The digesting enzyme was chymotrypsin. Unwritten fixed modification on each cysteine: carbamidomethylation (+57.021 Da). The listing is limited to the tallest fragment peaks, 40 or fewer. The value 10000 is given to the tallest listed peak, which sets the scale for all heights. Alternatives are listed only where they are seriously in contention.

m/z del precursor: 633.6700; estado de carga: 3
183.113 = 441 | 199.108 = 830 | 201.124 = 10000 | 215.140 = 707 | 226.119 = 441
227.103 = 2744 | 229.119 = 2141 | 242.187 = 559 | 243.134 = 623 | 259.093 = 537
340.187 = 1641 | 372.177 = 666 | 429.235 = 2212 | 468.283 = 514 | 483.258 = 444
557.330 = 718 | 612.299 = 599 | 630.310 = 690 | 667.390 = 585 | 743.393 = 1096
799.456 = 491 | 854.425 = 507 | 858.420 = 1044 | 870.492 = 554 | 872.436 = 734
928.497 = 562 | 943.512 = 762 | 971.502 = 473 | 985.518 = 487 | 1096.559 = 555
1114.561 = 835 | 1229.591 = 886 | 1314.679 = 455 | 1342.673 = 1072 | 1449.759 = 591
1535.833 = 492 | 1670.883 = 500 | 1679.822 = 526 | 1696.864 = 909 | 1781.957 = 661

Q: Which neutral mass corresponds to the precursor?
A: 1897.988 Da, the result of (m/z minus 1.00728) times 3.

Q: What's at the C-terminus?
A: A (alanine).

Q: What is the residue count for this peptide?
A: It contains 16 residues.

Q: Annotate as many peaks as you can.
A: 429.24 [y4]; 557.33 [y5]; 799.46 [y7]; 928.50 [y8]; 1670.88 [y14]; 229.12 [b2]; 858.42 [b7]; 971.50 [b8]; 1229.59 [b10]; 1342.67 [b11]; 1696.86 [b14]; 201.12 [a2]; 943.51 [a8]; 1314.68 [a11]; 199.11 [int. PE-CO]; 215.14 [int. LE-CO]; 227.10 [int. PE]; 242.19 [int. LK]; 243.13 [int. LE]; 259.09 [int. EE]; 340.19 [int. PEI]; 372.18 [int. EIE]; 468.28 [int. ELKP]

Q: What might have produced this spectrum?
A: DLEDKKEIEELKPEIA (prob. 0.99)